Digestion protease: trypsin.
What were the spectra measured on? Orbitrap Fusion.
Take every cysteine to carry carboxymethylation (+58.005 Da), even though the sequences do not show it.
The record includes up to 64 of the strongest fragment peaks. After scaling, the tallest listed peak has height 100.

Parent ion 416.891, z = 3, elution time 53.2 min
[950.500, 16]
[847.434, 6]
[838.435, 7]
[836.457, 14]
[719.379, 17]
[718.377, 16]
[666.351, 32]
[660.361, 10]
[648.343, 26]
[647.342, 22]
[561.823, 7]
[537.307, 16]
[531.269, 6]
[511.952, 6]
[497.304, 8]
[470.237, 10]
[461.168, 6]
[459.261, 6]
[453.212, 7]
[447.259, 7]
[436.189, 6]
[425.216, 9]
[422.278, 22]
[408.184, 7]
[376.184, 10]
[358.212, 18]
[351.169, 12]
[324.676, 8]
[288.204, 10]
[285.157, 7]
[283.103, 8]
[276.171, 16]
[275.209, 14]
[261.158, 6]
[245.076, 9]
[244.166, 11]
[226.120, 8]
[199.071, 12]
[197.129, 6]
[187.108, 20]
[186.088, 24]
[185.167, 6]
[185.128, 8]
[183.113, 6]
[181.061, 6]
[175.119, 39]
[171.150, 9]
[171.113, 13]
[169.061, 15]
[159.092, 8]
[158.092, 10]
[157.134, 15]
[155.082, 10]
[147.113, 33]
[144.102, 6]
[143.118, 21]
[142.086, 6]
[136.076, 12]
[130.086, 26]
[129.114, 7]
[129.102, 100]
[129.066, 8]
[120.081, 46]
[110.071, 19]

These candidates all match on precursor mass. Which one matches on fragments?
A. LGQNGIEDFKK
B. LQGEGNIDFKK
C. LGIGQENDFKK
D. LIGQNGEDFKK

A, sequence LGQNGIEDFKK. Matched b and y ions by option: 9 for A, 5 for B, 5 for C and 5 for D.

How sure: 99%
Identified fragments: y1 (147.113); y2 (275.209); y3 (422.278); y4 (537.307); y5 (666.351); y7 (836.457); y8 (950.500); b2 (171.113); b5 (470.237); y1-H2O (129.102); y1-NH3 (130.086); y5-H2O (648.343); y5-H2O^2 (324.676); y9-NH3^2 (531.269); b5-NH3 (453.212); a2 (143.118); int. NGI (285.157); F immonium (120.081)